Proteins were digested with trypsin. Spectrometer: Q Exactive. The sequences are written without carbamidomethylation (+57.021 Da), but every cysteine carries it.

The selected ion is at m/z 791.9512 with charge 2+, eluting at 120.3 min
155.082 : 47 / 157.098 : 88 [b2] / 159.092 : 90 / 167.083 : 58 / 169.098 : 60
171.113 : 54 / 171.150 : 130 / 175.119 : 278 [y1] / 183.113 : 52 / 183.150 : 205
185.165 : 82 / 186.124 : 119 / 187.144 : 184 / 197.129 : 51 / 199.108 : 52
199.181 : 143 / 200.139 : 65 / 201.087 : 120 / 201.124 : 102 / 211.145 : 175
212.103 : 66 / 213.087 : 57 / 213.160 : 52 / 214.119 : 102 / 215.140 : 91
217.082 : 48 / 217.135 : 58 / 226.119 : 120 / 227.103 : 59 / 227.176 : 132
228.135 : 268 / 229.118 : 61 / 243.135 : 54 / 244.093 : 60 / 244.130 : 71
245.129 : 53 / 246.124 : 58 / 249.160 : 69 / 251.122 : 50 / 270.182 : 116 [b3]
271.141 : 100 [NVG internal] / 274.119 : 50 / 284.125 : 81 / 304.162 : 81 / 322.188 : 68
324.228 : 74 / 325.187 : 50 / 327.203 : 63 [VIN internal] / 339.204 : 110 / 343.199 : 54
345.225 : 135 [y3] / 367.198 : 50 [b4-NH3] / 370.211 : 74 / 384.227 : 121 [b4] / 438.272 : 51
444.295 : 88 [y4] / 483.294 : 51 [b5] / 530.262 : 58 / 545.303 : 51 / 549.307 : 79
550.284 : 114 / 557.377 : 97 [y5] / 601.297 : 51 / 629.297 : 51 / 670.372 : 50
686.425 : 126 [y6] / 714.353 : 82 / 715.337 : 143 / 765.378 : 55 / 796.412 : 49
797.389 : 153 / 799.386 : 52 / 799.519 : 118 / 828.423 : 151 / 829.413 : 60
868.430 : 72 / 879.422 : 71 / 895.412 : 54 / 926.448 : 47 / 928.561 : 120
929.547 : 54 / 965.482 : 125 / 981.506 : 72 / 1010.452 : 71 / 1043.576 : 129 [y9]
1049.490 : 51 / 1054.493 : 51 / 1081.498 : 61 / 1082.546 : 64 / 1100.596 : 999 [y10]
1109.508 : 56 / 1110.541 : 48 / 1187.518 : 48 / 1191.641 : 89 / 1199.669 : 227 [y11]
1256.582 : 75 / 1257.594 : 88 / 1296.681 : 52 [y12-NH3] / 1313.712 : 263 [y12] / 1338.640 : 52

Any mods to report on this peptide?
The answer is no.

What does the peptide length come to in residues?
The peptide has 15 residues.

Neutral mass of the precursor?
1581.888 Da, found by subtracting 1.00728 from the m/z and multiplying the difference by 2.

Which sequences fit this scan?
1) GVINVGDEIEIVGIR - 0.99

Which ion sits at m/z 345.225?
The annotation at m/z 345.225 is y3, which stands for the last 3 residues (GIR), charge 1+.

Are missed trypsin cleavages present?
No.